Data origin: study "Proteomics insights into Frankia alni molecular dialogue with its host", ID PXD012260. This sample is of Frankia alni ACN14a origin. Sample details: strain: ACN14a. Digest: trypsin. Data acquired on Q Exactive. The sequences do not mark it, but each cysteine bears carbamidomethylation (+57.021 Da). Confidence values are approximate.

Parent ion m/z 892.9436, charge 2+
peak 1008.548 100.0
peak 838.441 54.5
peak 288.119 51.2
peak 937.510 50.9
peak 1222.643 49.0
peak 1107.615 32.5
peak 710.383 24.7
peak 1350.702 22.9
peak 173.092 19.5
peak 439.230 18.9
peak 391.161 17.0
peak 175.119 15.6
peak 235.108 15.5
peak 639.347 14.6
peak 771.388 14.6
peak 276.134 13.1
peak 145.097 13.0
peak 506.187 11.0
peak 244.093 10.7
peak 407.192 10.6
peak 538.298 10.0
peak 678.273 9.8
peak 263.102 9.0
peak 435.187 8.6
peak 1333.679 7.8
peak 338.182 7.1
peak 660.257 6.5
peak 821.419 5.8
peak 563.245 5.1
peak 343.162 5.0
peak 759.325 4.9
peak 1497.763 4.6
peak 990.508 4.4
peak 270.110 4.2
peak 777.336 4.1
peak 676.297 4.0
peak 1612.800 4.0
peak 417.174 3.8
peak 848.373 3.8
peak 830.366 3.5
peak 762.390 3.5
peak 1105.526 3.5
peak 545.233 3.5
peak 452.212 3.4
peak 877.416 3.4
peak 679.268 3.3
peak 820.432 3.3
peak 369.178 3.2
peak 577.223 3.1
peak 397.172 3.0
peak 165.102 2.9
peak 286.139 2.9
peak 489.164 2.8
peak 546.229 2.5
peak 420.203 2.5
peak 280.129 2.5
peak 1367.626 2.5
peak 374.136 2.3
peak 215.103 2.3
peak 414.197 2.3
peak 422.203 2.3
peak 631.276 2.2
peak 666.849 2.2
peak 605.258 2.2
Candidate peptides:
- TADFQDVAVQATVTYR (prob. 99%)
Mods: none
Monoisotopic mass: 1783.8741 Da
Precursor mass error: -0.8 ppm
Protein match: Band 7 domain-containing protein (FRAAL0512, Q0RTB4)
Location: 65-80
Neutral mass: 1783.873 Da
Marked peaks:
peak 1008.548 100.0 (y9)
peak 838.441 54.5 (y7)
peak 288.119 51.2 (b3)
peak 937.510 50.9 (y8)
peak 1222.643 49.0 (y11)
peak 1107.615 32.5 (y10)
peak 710.383 24.7 (y6)
peak 1350.702 22.9 (y12)
peak 173.092 19.5 (b2)
peak 439.230 18.9 (y3)
peak 391.161 17.0 (internal DFQ)
peak 175.119 15.6 (y1)
peak 235.108 15.5 (internal DF-CO)
peak 639.347 14.6 (y5)
peak 771.388 14.6 (?)
peak 276.134 13.1 (internal FQ)
peak 145.097 13.0 (a2)
peak 506.187 11.0 (internal DFQD)
peak 244.093 10.7 (internal QD)
peak 407.192 10.6 (a4)
peak 538.298 10.0 (y4)
peak 678.273 9.8 (b6)
peak 263.102 9.0 (internal DF)
peak 435.187 8.6 (b4)
peak 1333.679 7.8 (y12-NH3)
peak 338.182 7.1 (y2)
peak 660.257 6.5 (b6-H2O)
peak 821.419 5.8 (y7-NH3)
peak 563.245 5.1 (b5)
peak 343.162 5.0 (internal QDV)
peak 759.325 4.9 (b7-H2O)
peak 1497.763 4.6 (y13)
peak 990.508 4.4 (?)
peak 270.110 4.2 (b3-H2O)
peak 777.336 4.1 (b7)
peak 676.297 4.0 (?)
peak 1612.800 4.0 (y14)
peak 417.174 3.8 (b4-H2O)
peak 848.373 3.8 (b8)
peak 830.366 3.5 (b8-H2O)
peak 762.390 3.5 (?)
peak 1105.526 3.5 (?)
peak 545.233 3.5 (b5-H2O)
peak 452.212 3.4 (?)
peak 877.416 3.4 (?)
peak 679.268 3.3 (?)
peak 820.432 3.3 (y7-H2O)
peak 369.178 3.2 (?)
peak 577.223 3.1 (?)
peak 397.172 3.0 (?)
peak 165.102 2.9 (?)
peak 286.139 2.9 (internal DVA)
peak 489.164 2.8 (?)
peak 546.229 2.5 (?)
peak 420.203 2.5 (?)
peak 280.129 2.5 (?)
peak 1367.626 2.5 (?)
peak 374.136 2.3 (?)
peak 215.103 2.3 (internal DV)
peak 414.197 2.3 (internal QDVA)
peak 422.203 2.3 (y3-NH3)
peak 631.276 2.2 (?)
peak 666.849 2.2 (y12-H2O²⁺)
peak 605.258 2.2 (?)